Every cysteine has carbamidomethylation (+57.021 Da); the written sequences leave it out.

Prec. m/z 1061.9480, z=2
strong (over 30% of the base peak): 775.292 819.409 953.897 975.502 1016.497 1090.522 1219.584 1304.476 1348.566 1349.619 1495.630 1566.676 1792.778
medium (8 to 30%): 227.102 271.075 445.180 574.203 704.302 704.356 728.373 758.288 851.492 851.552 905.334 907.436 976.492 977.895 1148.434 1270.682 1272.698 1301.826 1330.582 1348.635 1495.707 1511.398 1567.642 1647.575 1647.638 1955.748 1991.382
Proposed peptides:
1. SENPEAM[Oxidation]EEDGVDEVSEIK	99%
Mods: oxidation on M7
Explained intensity: 47%
Bonds covered: 10 of 18
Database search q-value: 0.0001
Measured neutral mass: 2121.881 Da
Ions assigned: 227.102 int. PE, 775.292 b7, 819.409 y7, 953.897 y17(2+), 975.502 y9, 1090.522 y10, 1219.584 y11, 1304.476 b12, 1330.582 y12-H2O, 1348.635 y12, 1495.630 y13, 1566.676 y14, 1647.638 b15, 1792.778 y16

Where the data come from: In terms of species, the sample is from Arabidopsis thaliana. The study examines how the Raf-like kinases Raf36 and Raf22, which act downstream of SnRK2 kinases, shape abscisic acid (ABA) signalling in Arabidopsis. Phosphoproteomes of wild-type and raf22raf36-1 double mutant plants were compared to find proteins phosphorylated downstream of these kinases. Phosphopeptide-enriched protein digests from Arabidopsis plants analysed by LC-MS/MS on a TripleTOF 5600. The proteins had been digested by trypsin. Instrument for these spectra: TripleTOF 5600.